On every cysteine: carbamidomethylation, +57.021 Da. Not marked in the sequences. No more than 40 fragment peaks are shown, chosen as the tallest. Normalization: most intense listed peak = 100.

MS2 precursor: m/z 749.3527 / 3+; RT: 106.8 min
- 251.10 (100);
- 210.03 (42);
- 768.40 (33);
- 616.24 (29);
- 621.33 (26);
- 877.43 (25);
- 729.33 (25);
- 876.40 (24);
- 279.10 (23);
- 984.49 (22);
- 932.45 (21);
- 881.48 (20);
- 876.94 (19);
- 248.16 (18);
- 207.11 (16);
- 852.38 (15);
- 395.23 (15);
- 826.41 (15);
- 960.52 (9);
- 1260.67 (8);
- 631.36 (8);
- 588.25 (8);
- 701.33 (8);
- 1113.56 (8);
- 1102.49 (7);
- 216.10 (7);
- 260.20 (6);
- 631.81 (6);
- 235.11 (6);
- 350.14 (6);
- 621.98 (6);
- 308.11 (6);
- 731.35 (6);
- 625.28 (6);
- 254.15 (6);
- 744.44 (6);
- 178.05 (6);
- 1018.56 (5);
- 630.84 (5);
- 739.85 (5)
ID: DYSQTDFEN[Deamidated]GKSEIEIELK, 85%
Modifications: deamidation on N9
Chemical formula: C97H148N22O39
Calculated mass: 2245.0274 Da
Precursor mass error: +3.9 ppm
Backbone bonds with an ion: 8 of 18
Measured neutral mass: 2245.036 Da
Marked peaks: a2 at 251.10; y2 at 260.20; b2 at 279.10; y11^2 at 630.84; y5 at 631.36; y6 at 744.44; y14^2 at 826.41; y15^2 at 876.94; y16-NH3^2 at 932.45; y8 at 960.52; y17^2 at 984.49; y11 at 1260.67

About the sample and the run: The protein sample was treated with trypsin for digestion. Note that the instrument was Q Exactive.